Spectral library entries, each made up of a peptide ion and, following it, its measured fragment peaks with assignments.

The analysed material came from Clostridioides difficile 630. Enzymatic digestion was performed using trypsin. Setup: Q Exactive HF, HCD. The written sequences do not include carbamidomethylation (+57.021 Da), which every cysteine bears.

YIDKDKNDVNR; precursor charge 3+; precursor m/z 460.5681
110.072 8
116.017 1
119.049 5
120.081 5
129.103 25
133.043 1
136.076 100 immonium Y
136.085 2
147.044 1
175.119 8 y1
200.140 3
209.092 5
211.682 2
226.119 11
227.103 1
244.129 8 int(DK)
249.160 40 a2
271.104 2
272.131 3
277.154 3 b2
289.162 6 y2
341.146 3
359.156 4 int(DKD)
373.201 4 y6++
388.230 15 y3
408.209 4
430.716 4 y7++
454.890 1 precursor-NH3+++
472.239 1 int(IDKD)
486.250 5 y8-NH3++
494.763 22 y8++
503.258 11 y4
509.239 2
534.760 1
535.250 1
543.270 4 y9-H2O++
543.765 9 y9-NH3++
552.276 31 y9++
584.270 1
591.306 1
599.809 1 y10-H2O++
600.301 4 y10-NH3++
601.286 1
608.819 14 y10++
617.300 17 y5
716.324 1
728.374 1 y6-NH3
745.395 15 y6
843.401 4 y7-NH3
860.423 22 y7
How sure: confident

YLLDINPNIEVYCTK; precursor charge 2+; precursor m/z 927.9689
120.081 5
129.103 5 y1-H2O
136.076 64 immonium Y
147.113 4 y1
157.134 5
183.113 4
185.129 18
201.123 13 int(LD-CO)
205.098 4
212.103 17 int(NP)
228.135 12 int(IN)
229.118 14 int(LD)
233.093 6
239.176 6
248.160 9 y2
249.160 100 a2
258.108 3
277.155 82 b2
284.197 11
297.190 3
317.222 5
325.187 10 int(INP)
334.140 4
341.220 4
342.203 29 int(LLD)
343.161 7 int(DIN)
345.217 7
346.176 7
374.171 5 int(EVY-H2O)
390.239 7 b3
391.198 3
392.180 15 int(EVY)
408.192 20 y3
439.230 6 int(INPN)
454.230 16 int(PNIE)
456.245 7 int(LDIN)
459.261 7
460.255 5
477.273 4 a4
487.257 5 b4-H2O
505.266 39 b4
506.281 9
525.307 3
553.299 10 int(PNIEV)
562.276 6 y9++
568.272 5
571.255 41 y4
590.354 6
667.344 6
670.322 24 y5
716.363 7 int(PNIEVY)
799.367 22 y6
912.448 10 y7
1026.496 8 y8
1075.476 4
1123.545 69 y9
1220.559 5 y10-NH3
1237.588 27 y10
1318.752 4
1350.684 6 y11
1351.660 8
1465.690 7 y12
1466.698 10 y12 isotope
1579.772 5
How sure: confident

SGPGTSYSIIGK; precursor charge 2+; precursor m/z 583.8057
115.087 5
117.066 10 a2
120.081 5
127.087 25 int(GP-CO)
129.103 42 y1-H2O
130.086 16 y1-NH3
136.076 14 immonium Y
145.061 8 b2
147.113 26 y1
155.082 38 int(GP)
172.108 6
175.119 3
186.124 19 y2-H2O
187.108 12 y2-NH3
204.135 100 y2
212.103 7 int(GPG)
224.103 9 b3-H2O
228.134 5
237.123 6
238.120 18 int(PGT-H2O)
242.114 5 b3
254.112 5
256.130 12 int(PGT)
281.124 7 b4-H2O
299.136 9 b4
317.219 57 y3
320.124 7 int(SYS-H2O)
325.149 6
338.136 5 int(SYS)
364.163 6
382.173 12 b5-H2O
400.182 3 b5
430.303 8 y4
433.213 12
451.215 8
454.250 8 y9-H2O++
488.213 5
493.768 7
502.775 60 y10-H2O++
511.780 53 y10++
517.334 19 y5
522.280 8
531.285 8 y11-H2O++
534.259 5
557.235 4
565.802 4
573.273 4
574.797 5 precursor-H2O++
575.240 5
591.279 7
593.256 6 int(PGTSYS)
643.339 6
670.320 8
680.399 25 y6
688.331 15
706.339 8
767.431 57 y7
801.412 9
814.383 4
868.478 39 y8
901.486 5
907.488 23 y9-H2O
925.501 77 y9
1022.540 9
How sure: confident

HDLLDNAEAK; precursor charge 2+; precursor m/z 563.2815
101.071 11
102.055 9 immonium E
110.072 100 immonium H
120.081 5
129.092 2
129.103 40 y1-H2O
130.087 26 y1-NH3
136.076 16
136.087 2
147.113 32 y1
159.113 2
169.098 5
181.109 10
185.092 7
187.108 6
199.181 9
200.139 7 y2-H2O
201.123 5 y2-NH3
212.204 4
215.102 5
218.150 30 y2
226.119 5
230.150 3
235.082 2 b2-H2O
242.150 2
244.165 6
247.108 5
248.161 12
251.103 6
253.093 45 b2
308.148 2
329.183 8 y3-H2O
331.199 7
347.192 2 y3
348.165 15 b3-H2O
366.178 10 b3
403.211 4
418.230 2 y4
469.249 2
479.263 6 b4
532.276 12 y5
554.781 2
559.310 7
594.290 11 b5
600.814 2
642.319 3
647.299 9 y6
670.306 5
671.309 10
708.332 11 b6
721.368 2
751.372 5 a7
760.385 10 y7
761.378 4
779.363 15 b7
784.394 8
805.409 2
873.474 18 y8
874.463 5
908.409 11 b8
920.440 9
979.451 2 b9
988.494 25 y9
1053.488 2
How sure: confident

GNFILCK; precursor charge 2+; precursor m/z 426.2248
100.113 14
115.051 4
120.081 50 immonium F
127.051 27
129.103 18 y1-H2O
130.087 13 y1-NH3
131.118 12
133.043 7 immonium C(cam)
136.076 22
147.113 20 y1
155.045 20 b2-NH3
155.118 4
157.134 3
158.093 5
159.092 10
172.072 33 b2
173.129 7
175.119 25
185.165 73
187.145 10
200.140 4
213.159 13
214.118 3
215.140 4
217.098 5
233.165 15
234.124 3
245.093 4
246.127 6
249.098 5
250.120 8
257.094 7
261.160 7
274.120 46
278.114 5
289.133 9 y2-H2O
290.116 7 y2-NH3
302.113 6 b3-NH3
307.144 62 y2
319.141 9 b3
327.145 5
329.219 3
344.172 17
361.198 8
369.191 5
374.245 3 int(FIL)
387.203 34 int(ILC)
420.228 60 y3
464.193 3
507.238 3
524.261 12
533.312 22 y4
538.348 4
621.278 15
637.416 7
638.305 100
638.402 4
645.368 3
649.276 4
680.381 17 y5
710.390 3
720.347 4
725.431 18
737.373 28
How sure: confident

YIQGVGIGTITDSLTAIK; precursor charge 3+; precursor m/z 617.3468
101.071 17 immonium Q
102.055 5
120.081 35
129.102 36 y1-H2O
130.065 15
130.087 8 y1-NH3
136.076 100 immonium Y
143.118 7 int(GI-CO)
147.113 16 y1
153.809 4
158.093 5
159.078 5 int(GT)
159.092 29
171.113 10 int(GI)
175.119 8
183.149 23
187.144 8
199.107 5
201.124 4 int(SL)
211.145 7
215.141 6
217.081 5 int(TD)
226.154 6
233.163 6
249.160 65 a2
268.130 5
272.172 23
277.154 16 b2
289.521 4
305.987 10
331.235 7 y3
345.098 5
373.208 5 int(GTIT)
400.361 5
409.231 6
410.237 10
432.283 19 y4
438.236 8
505.277 4
523.294 5 y10-NH3++
545.366 4 y5
546.288 15
561.298 5 b5
569.314 5
571.264 5
589.291 6
613.310 7
632.395 21 y6
653.366 4
659.379 5
670.363 15
670.824 6
706.342 16
729.400 5 y7-H2O
747.422 28 y7
774.397 6
848.473 67 y8
871.460 5 b9-H2O
961.551 9 y9
968.447 6
1101.618 6 y11-H2O
1119.617 5 y11
1569.767 5
1819.245 6
How sure: confident